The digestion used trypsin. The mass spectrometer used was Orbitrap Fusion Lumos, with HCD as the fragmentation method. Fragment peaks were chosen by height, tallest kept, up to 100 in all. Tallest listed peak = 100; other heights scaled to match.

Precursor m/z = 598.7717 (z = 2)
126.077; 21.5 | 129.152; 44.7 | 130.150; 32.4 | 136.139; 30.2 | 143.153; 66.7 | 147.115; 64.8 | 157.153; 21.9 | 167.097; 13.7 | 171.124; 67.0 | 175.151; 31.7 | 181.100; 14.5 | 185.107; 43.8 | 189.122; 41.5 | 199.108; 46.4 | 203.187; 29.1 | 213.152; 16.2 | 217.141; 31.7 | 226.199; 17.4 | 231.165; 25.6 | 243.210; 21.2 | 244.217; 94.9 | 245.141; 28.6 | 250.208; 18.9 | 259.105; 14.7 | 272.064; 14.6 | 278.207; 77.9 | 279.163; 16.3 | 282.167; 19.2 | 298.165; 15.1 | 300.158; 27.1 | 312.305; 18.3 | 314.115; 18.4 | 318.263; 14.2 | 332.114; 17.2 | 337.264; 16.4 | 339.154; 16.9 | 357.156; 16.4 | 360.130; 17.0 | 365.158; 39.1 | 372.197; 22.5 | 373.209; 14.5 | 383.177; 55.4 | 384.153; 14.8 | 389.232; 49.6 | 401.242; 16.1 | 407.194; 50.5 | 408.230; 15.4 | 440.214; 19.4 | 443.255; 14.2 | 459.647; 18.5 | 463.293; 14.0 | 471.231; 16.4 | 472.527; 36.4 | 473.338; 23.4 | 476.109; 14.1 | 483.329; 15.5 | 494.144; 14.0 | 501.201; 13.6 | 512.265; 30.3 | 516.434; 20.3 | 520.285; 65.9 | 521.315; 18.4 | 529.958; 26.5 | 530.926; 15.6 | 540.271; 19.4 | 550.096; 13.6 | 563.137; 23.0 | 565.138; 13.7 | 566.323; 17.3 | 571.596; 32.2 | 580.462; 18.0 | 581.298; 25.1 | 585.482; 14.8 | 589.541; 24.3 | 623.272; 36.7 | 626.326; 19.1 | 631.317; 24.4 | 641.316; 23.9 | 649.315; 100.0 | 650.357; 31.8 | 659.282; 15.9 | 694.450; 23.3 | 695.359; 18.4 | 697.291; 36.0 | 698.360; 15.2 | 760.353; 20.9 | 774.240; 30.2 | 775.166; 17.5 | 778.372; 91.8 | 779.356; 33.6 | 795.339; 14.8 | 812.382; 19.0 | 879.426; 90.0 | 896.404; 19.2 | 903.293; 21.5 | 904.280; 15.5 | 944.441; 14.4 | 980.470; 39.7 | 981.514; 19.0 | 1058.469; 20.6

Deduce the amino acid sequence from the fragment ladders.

The neutral mass calculated from the precursor m/z 598.7717 and charge 2+ is 1195.529 Da.

y ions in order from the C-terminus, measured from water plus a proton (19.018):
y1 147.115: +128.097 = K
y3 407.194: +260.079 = possibly E + M
y4 520.285: +113.091 = L/I
y6 778.372: +258.087 = a mass that would fit E + E
y7 879.426: +101.054 = T
y8 980.470: +101.044 = T
Gap from the last y ion to MH+: 216.07 = possibly D + T, or E + S

Putting the steps together: (216.07 Da)TT(258.087 Da)L(260.079 Da)K. This is not a full sequence. Any L could be I.

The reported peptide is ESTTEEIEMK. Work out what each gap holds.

216.07: ES, 216.075 by calculation
258.087: EE, 258.085 by calculation
260.079: EM, 260.083 by calculation
Calculated mass 1195.528 Da; observed 1195.529 Da.

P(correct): 0.99
Ions assigned: 147.115 = y1 +K, 407.194 = y3 +EM, 520.285 = y4 +I, 778.372 = y6 +EE, 879.426 = y7 +T, 440.214 = y7^2, 980.470 = y8 +T, 631.317 = y5-H2O, 760.353 = y6-H2O